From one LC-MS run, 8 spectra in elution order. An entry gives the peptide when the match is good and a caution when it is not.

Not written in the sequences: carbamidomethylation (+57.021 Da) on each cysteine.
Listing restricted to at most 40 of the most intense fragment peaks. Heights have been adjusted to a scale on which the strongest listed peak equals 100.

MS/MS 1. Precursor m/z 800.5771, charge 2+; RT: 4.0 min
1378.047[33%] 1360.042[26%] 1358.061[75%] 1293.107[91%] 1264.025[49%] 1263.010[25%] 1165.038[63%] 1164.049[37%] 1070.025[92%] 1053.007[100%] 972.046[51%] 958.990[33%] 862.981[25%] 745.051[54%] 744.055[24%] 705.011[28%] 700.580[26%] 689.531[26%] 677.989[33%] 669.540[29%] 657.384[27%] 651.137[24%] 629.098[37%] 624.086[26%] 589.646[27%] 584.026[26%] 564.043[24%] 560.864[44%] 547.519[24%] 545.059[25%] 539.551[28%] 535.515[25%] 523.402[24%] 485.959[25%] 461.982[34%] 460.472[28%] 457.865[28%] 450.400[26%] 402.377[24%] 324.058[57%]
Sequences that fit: unassigned

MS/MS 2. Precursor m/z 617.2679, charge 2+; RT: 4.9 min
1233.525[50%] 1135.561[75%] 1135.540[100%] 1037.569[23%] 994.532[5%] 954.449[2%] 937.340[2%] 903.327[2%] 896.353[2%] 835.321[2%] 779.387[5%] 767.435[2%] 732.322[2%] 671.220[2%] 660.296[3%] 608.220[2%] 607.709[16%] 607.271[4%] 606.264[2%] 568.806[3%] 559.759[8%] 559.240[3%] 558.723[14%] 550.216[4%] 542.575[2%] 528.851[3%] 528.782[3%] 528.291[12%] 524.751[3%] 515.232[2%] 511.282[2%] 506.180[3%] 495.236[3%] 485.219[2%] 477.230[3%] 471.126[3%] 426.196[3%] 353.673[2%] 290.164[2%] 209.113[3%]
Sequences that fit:
#1 S[Phospho]ISSDTSSNKK	0.80
#2 another sequence or form	0.20
Annotation:
y7 779.39
y9++ 477.23
b6 671.22
b7-H3PO4 660.30
b10-H3PO4++ 495.24

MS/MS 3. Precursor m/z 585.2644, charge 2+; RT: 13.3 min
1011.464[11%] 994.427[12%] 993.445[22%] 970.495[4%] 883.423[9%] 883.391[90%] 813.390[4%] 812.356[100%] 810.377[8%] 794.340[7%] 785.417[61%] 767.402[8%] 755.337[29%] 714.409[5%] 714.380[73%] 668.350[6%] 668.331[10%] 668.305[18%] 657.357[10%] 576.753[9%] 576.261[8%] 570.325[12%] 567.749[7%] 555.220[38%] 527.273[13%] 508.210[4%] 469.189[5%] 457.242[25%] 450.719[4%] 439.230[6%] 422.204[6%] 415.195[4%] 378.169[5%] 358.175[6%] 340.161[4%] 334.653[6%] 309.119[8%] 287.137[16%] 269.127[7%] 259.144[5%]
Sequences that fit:
#1 TGQAGSLS[Phospho]GSPK	0.90
Modified residues: phosphorylation on S8
Calculated monoisotopic mass: 1168.5125 Da
Annotation:
y5 555.22
y6 668.31
y6++ 334.65
y7 755.34
y7++ 378.17
y8 812.36
y9 883.39
y10 1011.46
b3 287.14
b4 358.18
b5 415.20
y5-H3PO4 457.24
y6-H3PO4 570.33
y7-H3PO4 657.36
y8-H3PO4 714.38
y8-H2O 794.34
y9-H3PO4 785.42
y10-H2O 993.45
y10-NH3 994.43
y11-H3PO4 970.50
b3-H2O 269.13
b4-H2O 340.16
a3 259.14
parent-H2O++ 576.26
parent-NH3++ 576.75

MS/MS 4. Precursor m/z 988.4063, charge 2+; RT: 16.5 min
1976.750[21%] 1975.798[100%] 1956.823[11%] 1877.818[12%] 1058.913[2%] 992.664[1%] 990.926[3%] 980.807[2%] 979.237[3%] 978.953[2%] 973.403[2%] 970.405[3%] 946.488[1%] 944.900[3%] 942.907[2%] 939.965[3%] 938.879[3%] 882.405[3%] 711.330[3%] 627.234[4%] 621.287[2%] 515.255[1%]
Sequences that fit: unknown

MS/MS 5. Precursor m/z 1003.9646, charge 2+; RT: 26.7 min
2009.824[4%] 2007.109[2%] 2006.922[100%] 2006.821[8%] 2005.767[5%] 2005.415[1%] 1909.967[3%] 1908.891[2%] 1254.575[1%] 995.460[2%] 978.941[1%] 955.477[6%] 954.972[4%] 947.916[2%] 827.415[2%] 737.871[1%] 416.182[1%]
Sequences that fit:
#1 EDPALSITQVPDAS[Phospho]GDRR	0.60
#2 another sequence or form	0.40
Annotation:
b8 827.42
b9 955.48
parent-H3PO4++ 954.97
parent-NH3++ 995.46
parent 2006.92

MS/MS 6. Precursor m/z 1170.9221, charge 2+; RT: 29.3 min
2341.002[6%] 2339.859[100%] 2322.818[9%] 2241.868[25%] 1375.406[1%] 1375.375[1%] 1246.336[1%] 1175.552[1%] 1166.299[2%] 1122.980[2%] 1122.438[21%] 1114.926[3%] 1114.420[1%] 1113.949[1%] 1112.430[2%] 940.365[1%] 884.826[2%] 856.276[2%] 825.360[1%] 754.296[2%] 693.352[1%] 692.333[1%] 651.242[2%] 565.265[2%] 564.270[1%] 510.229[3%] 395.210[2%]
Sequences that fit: unidentified

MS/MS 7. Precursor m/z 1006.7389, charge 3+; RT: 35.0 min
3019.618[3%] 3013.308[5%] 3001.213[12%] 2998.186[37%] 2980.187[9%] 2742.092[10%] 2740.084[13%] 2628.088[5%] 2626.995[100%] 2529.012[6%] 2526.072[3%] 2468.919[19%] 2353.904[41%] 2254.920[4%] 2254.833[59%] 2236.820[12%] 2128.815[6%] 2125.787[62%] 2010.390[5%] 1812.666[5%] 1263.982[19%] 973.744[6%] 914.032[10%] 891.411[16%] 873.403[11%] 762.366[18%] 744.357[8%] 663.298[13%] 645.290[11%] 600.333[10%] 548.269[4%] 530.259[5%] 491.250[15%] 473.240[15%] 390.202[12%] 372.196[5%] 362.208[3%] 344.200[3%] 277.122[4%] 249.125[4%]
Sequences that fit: not identified

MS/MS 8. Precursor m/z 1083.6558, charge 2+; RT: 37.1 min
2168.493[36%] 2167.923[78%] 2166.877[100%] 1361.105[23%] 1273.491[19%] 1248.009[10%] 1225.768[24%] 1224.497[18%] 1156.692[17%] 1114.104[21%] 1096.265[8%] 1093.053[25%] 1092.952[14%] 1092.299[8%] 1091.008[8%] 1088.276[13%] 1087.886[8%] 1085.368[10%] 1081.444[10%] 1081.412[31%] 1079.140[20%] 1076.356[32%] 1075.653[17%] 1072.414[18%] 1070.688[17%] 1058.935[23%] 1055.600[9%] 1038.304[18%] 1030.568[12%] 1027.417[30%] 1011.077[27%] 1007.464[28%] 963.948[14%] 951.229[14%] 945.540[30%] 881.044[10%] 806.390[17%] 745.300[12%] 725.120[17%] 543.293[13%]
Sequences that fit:
#1 [Gln->pyro-Glu]-QKYLAQLLNSVRLPLLSVK	0.60
#2 another sequence or form	0.40
Annotation:
y11 1225.77
b9 1055.60

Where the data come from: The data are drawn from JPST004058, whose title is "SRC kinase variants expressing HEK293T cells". Taxon: Homo sapiens. enzyme=trypsin.